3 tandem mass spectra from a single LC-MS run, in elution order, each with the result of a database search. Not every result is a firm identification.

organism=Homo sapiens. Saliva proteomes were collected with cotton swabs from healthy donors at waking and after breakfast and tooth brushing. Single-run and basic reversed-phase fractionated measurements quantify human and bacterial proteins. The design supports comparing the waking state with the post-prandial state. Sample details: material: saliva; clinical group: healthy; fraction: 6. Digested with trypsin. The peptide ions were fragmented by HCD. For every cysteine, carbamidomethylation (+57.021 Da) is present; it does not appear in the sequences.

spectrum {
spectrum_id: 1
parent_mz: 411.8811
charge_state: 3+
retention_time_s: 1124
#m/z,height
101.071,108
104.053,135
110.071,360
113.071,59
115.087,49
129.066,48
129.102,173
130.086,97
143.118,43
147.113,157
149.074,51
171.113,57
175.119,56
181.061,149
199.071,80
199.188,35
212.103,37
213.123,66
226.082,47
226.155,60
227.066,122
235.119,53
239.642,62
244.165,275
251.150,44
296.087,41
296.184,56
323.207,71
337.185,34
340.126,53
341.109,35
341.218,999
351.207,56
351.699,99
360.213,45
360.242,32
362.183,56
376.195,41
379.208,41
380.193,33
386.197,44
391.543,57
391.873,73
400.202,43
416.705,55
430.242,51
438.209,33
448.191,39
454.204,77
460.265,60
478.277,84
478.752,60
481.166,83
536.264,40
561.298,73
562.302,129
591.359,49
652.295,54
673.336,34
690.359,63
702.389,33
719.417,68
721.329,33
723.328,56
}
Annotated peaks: 147.113 is y1+, 244.165 is y2+, 341.218 is y3+, 171.113 is y3++, 478.277 is y4+, 239.642 is y4++, 591.359 is y5+, 296.184 is y5++, 719.417 is y6+, 360.213 is y6++, 129.102 is y1-H2O+, 130.086 is y1-NH3+, 226.155 is y2-H2O+, 323.207 is y3-H2O+, 460.265 is y4-H2O+, 702.389 is y6-NH3+, 351.699 is y6-NH3++, 226.082 is b2-H2O+, 227.066 is b2-NH3+, 341.109 is b3-H2O+, 438.209 is b7-H2O++, 101.071 is a1+, 235.119 is internal HP, 251.150 is internal IH, 379.208 is internal QIH, 110.071 is imm H
Best candidate: QDN[+0.9840]RQIHPPK [40%]; else QDNR[+0.9840]QIHPPK [30%]; else QDNRQ[+0.9840]IHPPK [15%]; else Q[+0.9840]DNRQIHPPK [10%]
Precursor neutral mass: 1232.621 Da

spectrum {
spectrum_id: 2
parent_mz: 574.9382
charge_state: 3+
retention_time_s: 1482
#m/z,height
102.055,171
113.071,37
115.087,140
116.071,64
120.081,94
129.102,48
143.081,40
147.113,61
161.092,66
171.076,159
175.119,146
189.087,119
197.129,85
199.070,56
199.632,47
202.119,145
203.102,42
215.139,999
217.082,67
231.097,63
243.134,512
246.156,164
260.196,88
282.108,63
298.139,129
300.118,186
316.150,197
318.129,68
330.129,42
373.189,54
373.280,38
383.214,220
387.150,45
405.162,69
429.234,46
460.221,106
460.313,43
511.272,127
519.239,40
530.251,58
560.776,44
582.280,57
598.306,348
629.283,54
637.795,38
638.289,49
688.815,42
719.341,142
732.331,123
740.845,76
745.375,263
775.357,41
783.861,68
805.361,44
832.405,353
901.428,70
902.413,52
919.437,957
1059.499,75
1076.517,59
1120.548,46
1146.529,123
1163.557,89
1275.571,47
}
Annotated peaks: 175.119 is y1+, 246.156 is y2+, 383.214 is y3+, 511.272 is y4+, 598.306 is y5+, 745.375 is y6+, 373.189 is y6++, 832.405 is y7+, 919.437 is y8+, 460.221 is y8++, 1076.517 is y9+, 1163.557 is y10+, 582.280 is y10++, 740.845 is y13++, 805.361 is y14++, 243.134 is b2+, 901.428 is y8-H2O+, 902.413 is y8-NH3+, 1059.499 is y9-NH3+, 530.251 is y9-NH3++, 1146.529 is y10-NH3+, 1275.571 is y11-NH3+, 637.795 is y11-H2O++, 638.289 is y11-NH3++, 688.815 is y12-NH3++, 732.331 is y13-NH3++, 629.283 is b6-H2O+, 215.139 is a2+, 161.092 is internal ST-CO, 171.076 is internal ST-H2O, 189.087 is internal ST, 199.070 is internal ES-H2O, 203.102 is internal TE-CO, 217.082 is internal ES, 231.097 is internal TE, 300.118 is internal EST-H2O, 318.129 is internal EST, 405.162 is internal STES, 102.055 is imm E, 120.081 is imm F
Best candidate: LESTESR[+0.9840]SSFSQHAR [99%]
Share of listed intensity explained: 79%
Bonds covered: 12 of 14
Precursor neutral mass: 1721.793 Da

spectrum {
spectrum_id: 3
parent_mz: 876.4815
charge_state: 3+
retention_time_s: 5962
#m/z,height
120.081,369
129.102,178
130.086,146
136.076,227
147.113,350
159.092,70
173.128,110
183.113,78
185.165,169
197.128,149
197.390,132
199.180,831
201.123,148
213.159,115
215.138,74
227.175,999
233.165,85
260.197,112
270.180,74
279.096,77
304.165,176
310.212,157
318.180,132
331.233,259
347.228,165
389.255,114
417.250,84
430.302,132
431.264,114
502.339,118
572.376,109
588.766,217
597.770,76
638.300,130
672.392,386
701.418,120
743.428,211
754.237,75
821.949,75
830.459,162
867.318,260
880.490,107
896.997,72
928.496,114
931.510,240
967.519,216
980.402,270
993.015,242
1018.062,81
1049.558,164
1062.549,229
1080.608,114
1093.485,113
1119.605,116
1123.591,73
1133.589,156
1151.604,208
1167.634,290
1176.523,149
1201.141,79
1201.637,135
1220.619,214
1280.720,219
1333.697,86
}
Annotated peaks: 147.113 is y1+, 260.197 is y2+, 347.228 is y3+, 672.392 is y6+, 743.428 is y7+, 880.490 is y8+, 967.519 is y9+, 1080.608 is y10+, 1167.634 is y11+, 1280.720 is y12+, 928.496 is y17++, 993.015 is y18++, 1049.558 is y19++, 1151.604 is y21++, 1201.141 is y22++, 227.175 is b2+, 1133.589 is b10+, 129.102 is y1-H2O+, 130.086 is y1-NH3+, 1119.605 is y21-CH4SO++, 199.180 is a2+, 173.128 is internal LS-CO, 183.113 is internal LS-H2O, 185.165 is internal LV-CO, 197.128 is internal TL-H2O, 201.123 is internal LS, 213.159 is internal LV, 215.138 is internal TL, 270.180 is internal LVG, 304.165 is internal VGF, 318.180 is internal GFL, 417.250 is internal LVGF, 120.081 is imm F, 1201.637 is y22++ M+1
Best candidate: LLVGFLEDVM[+15.9949]TLLSLSHAPLDSLK [99%]
Share of listed intensity explained: 63%
Bonds covered: 16 of 23
Precursor neutral mass: 2626.423 Da